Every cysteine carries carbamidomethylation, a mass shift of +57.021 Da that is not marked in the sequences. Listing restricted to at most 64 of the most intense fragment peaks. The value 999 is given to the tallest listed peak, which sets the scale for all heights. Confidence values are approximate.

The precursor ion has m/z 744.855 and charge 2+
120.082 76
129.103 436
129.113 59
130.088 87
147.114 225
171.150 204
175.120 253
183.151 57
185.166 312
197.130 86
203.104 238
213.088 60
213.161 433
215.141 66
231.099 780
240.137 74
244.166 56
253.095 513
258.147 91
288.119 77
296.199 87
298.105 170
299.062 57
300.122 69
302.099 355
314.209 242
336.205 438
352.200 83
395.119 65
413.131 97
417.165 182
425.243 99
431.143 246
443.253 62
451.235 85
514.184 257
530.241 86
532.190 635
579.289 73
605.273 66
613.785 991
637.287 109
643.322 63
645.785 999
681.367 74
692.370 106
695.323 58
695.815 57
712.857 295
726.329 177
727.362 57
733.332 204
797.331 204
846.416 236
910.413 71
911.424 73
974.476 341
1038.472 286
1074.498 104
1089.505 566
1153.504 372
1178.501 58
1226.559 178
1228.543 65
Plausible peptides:
- VVHDQLCSM[+15.9949]VER 0.99
Mods: oxidation on M9 | Share of listed intensity explained: 46% | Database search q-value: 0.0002 | Order not fixed by the main ion series: S8-E11
Peaks accounted for: 129.113 is immonium R, 171.150 is a2, 175.120 is y1, 336.205 is b3, 451.235 is b4, 579.289 is b5, 613.785 is y10-CH4SO(2+), 637.287 is y5, 645.785 is y10(2+), 692.370 is b6, 695.323 is y11(2+), 712.857 is precursor-CH4SO(2+), 733.332 is y6-CH4SO, 797.331 is y6, 846.416 is y7-CH4SO, 910.413 is y7, 911.424 is y7 iso1, 974.476 is y8-CH4SO, 1038.472 is y8, 1089.505 is y9-CH4SO, 1153.504 is y9, 1226.559 is y10-CH4SO

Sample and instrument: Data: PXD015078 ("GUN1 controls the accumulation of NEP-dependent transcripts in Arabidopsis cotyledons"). The sample originates from Arabidopsis thaliana. The sample: strain: Col-0; genotype: wild type; material: seedlings (cotyledons); treatment: lincomycin; time: 6 days after sowing; extract: soluble protein fraction. The protease used was trypsin. The instrument in this experiment was Q Exactive.